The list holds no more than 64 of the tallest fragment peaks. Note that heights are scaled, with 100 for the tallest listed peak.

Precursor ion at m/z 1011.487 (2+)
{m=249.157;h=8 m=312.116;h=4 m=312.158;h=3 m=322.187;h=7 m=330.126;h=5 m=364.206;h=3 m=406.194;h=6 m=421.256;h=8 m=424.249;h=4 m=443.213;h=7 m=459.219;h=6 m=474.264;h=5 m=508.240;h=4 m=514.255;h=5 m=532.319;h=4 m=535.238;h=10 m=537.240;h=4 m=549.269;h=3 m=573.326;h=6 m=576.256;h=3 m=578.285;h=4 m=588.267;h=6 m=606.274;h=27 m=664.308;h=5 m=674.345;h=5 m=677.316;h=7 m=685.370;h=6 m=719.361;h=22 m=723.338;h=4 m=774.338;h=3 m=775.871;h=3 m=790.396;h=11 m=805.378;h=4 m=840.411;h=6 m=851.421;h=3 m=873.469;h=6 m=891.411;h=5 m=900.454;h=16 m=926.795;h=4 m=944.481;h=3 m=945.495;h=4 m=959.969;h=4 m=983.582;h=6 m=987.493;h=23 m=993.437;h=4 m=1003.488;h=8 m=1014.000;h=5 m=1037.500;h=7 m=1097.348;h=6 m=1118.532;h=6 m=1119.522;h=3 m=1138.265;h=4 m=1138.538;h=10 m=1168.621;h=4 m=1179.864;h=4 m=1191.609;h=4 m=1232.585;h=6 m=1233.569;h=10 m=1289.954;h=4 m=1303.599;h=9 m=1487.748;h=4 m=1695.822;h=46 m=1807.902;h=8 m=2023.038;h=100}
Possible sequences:
- YIEEALANMSSQTYVFR (confidence 0.99)
Monoisotopic mass: 2020.9564 Da; Explained intensity: 34%; Cleavages seen: 11 of 16; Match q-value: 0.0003; Protein match: Antiviral innate immune response effector IFIT1 (IFIT1, P09914); Position in protein: 239-255; Residues the ladder does not order: Y1-E3, S11-Q12, T13-Y14, F16-R17
Assigned peaks:
322.187	y2
421.256	y3
685.370	y5
900.454	y7
987.493	y8
1118.532	y9
1232.585	y10
1303.599	y11
1487.748	y13
406.194	b3
535.238	b4
606.274	b5
719.361	b6
790.396	b7
588.267	b5-H2O
249.157	a2
578.285	a5
443.213	int. IEEA

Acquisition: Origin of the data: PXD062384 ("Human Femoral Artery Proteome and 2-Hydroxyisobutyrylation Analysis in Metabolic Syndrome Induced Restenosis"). The origin of the sample is Homo sapiens. Proteins were digested with trypsin. Mass spectrometer used: timsTOF Pro. Fragments with a clear isotope pattern were recalculated as singly charged ions.